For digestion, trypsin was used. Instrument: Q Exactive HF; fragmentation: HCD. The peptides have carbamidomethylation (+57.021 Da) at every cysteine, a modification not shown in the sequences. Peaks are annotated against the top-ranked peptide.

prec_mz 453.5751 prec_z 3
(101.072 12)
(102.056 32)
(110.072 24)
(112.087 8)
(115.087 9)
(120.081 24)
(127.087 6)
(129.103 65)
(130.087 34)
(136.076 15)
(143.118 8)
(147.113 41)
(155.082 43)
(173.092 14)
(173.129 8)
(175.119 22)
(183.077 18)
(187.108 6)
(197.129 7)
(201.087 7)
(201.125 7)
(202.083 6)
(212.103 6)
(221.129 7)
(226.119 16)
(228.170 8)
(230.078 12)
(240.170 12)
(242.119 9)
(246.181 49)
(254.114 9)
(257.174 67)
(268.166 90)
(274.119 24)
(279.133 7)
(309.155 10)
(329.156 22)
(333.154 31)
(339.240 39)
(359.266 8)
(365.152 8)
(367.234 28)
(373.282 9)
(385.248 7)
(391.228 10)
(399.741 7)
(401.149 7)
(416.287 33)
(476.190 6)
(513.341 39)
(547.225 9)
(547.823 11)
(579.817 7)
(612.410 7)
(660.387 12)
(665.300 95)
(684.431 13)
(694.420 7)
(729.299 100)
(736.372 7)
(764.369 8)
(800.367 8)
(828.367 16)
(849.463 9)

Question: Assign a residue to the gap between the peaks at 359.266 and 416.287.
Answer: Subtraction gives 57.021, which matches the residue mass of glycine (G) (57.021).

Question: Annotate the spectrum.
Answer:
mz,ion
147.113,y1 +K
246.181,y2 +V
359.266,y3 +L
416.287,y4 +G
513.341,y5 +P
257.174,y5^2
612.410,y6 +V
579.817,y11^2
201.087,b2 +EA
129.103,y1-18
130.087,y1-17
228.170,y2-18
547.823,y11-64^2
183.077,b2-18
254.114,b3-18
401.149,b4-18
729.299,b7-18
365.152,b7-18^2
828.367,b8-18
102.056,a1
173.092,a2
268.166,PGL internal
329.156,RGD internal
367.234,VPGL internal
476.190,M(ox)RGD internal
112.087,immonium R-17

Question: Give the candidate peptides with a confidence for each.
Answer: {"EAAM(ox)RGDVPGLVK": 0.99}

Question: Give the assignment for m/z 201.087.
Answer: The identity of the m/z 201.087 peak is b2: the first 2 residues (EA), charge 1+.

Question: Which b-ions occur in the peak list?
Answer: b2.